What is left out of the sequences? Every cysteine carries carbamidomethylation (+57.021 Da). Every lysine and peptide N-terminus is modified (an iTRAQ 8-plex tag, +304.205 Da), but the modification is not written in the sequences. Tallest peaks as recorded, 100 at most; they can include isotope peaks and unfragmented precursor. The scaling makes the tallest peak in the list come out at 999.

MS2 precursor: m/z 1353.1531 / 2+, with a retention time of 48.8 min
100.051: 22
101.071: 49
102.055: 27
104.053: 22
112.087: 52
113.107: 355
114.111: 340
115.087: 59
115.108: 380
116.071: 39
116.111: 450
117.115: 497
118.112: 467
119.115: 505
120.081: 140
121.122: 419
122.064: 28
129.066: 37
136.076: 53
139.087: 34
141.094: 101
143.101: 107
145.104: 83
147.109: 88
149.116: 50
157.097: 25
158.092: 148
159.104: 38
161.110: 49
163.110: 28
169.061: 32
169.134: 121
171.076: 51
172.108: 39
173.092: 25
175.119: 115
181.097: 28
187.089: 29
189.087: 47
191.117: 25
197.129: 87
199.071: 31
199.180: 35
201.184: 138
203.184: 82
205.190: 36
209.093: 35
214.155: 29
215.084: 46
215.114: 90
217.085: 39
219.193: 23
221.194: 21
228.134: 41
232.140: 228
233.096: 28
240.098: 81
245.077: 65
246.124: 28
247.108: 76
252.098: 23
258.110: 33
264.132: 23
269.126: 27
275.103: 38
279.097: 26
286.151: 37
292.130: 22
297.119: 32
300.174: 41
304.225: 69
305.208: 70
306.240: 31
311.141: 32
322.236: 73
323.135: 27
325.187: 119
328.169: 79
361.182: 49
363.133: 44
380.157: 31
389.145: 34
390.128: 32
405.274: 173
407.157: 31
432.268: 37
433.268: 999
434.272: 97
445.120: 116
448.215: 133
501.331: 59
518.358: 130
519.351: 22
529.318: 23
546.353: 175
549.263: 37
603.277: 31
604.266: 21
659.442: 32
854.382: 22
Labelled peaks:
175.119  y1 +R
232.140  y2 +G
361.182  y3 +E
448.215  y4 +S
549.263  y5 +T
433.268  b1 +Q
546.353  b2 +L
659.442  b3 +I
158.092  y1-NH3
215.114  y2-NH3
529.318  b2-NH3
405.274  a1
518.358  a2
169.134  int(PV-CO)
171.076  int(ST-H2O)
189.087  int(ST)
197.129  int(PV)
199.071  int(SE-H2O)
217.085  int(SE)
228.134  int(VQ)
240.098  int(EQ-H2O)
245.077  int(DE)
258.110  int(EQ)
264.132  int(QY-CO)
279.097  int(YD)
292.130  int(QY)
325.187  int(PVQ)
407.157  int(QYD)
603.277  int(PVQYD)
101.071  immonium Q
102.055  immonium E
104.053  immonium M
112.087  immonium R-NH3
136.076  immonium Y
305.208  tag ion
113.107  reporter
114.111  reporter
115.108  reporter
116.111  reporter
117.115  reporter
118.112  reporter
119.115  reporter
121.122  reporter
434.272  b1 M+1
Suggested sequence: QLIEPVQYDEQGM[+15.9949]AFSTSEGR
Confidence in the match: 99%
Monoisotopic mass: 2704.2957 Da
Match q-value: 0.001
Protein match: Small ribosomal subunit protein uS9m (Mrps9, A6INQ7)
Precursor neutral mass: 2704.292 Da

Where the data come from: Sample origin: Rattus rattus. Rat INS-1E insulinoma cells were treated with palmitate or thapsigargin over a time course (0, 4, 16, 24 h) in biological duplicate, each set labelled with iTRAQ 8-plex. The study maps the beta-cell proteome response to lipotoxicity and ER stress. Sample details: material: INS-1E insulinoma cells; strain: INS-1E. Proteins were proteolysed with trypsin. The mass spectrometer used was LTQ Orbitrap Velos, with HCD as the fragmentation method.